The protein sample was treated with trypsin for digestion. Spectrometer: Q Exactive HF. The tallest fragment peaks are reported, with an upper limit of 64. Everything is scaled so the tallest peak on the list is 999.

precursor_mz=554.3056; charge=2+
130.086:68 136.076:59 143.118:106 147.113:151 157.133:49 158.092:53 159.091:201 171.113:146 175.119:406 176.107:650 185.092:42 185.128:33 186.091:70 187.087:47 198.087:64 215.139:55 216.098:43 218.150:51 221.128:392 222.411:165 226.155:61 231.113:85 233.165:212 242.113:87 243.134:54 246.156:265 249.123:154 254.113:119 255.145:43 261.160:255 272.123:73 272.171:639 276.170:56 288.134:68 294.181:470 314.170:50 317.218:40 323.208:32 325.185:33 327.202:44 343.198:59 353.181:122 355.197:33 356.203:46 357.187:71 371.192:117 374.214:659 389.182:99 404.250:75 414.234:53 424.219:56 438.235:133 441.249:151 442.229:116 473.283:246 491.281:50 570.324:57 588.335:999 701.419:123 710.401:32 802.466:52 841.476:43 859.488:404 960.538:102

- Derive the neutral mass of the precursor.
  Multiplying (m/z − 1.00728) by 2 gives a neutral mass of 1106.597 Da.

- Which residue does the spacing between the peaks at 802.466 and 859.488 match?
  Spacing 57.022 -> glycine (G), residue mass 57.021.

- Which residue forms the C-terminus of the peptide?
  K, lysine.

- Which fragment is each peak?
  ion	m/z
y1	147.11
y2	218.15
y3	317.22
y4	404.25
y5	491.28
y6	588.34
y7	701.42
y8	802.47
y9	859.49
y10	960.54
b2	249.12
y1-NH3	130.09
y6-H2O	570.32
y9-H2O	841.48
b2-H2O	231.11
b3-H2O	288.13
b4-H2O	389.18
a2	221.13
int PSS-H2O	254.11
int PSS	272.12
int PSSV	371.19
int PSSVA	442.23

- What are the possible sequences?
  FTGTIPSSVAK
ID confidence: 0.99